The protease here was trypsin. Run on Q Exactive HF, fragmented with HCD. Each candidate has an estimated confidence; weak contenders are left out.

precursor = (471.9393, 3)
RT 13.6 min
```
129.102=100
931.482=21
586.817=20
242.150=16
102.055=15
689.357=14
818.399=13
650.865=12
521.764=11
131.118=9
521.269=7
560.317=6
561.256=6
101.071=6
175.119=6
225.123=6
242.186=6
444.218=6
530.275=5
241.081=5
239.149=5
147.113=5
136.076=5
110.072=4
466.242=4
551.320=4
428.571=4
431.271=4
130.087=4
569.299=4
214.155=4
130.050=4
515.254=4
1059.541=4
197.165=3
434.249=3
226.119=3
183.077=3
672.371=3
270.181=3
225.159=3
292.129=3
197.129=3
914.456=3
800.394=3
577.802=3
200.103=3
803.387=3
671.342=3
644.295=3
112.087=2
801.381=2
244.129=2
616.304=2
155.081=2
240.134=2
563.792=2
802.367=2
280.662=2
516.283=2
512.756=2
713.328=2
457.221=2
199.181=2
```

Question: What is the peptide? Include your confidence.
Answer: LKLQLEEERQK
ID confidence: 99%

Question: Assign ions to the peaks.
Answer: immonium Q at 101.071; immonium E at 102.055; immonium R-NH3 at 112.087; y1-H2O+ at 129.102; y1-NH3+ at 130.087; y1+ at 147.113; b2-NH3+ at 225.159; b2+ at 242.186; y4++ at 280.662; y3+ at 431.271; y10+++ at 434.249; y7++ at 466.242; y8-H2O++ at 521.269; y8-NH3++ at 521.764; y8++ at 530.275; y4+ at 560.317; y9++ at 586.817; y10++ at 650.865; y5-H2O+ at 671.342; y5+ at 689.357; y6-H2O+ at 800.394; y6-NH3+ at 801.381; y6+ at 818.399; y7-NH3+ at 914.456; y7+ at 931.482; y8+ at 1059.541